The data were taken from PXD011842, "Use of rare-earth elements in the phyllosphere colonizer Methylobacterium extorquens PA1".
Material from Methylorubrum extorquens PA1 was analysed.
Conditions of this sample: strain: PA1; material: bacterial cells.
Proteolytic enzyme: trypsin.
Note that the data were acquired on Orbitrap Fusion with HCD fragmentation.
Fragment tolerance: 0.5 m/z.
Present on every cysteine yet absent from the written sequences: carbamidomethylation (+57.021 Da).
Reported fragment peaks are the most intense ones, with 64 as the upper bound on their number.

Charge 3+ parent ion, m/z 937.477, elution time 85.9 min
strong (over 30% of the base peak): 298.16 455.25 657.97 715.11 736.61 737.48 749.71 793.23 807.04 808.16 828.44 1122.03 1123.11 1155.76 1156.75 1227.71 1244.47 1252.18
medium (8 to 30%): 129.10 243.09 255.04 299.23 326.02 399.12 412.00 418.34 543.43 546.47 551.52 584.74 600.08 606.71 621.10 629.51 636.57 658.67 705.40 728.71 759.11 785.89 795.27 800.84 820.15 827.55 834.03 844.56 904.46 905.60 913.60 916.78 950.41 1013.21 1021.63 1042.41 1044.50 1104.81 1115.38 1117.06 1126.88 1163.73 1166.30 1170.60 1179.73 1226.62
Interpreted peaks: none made
Ranked matches: unassigned
Neutral mass: 2809.409 Da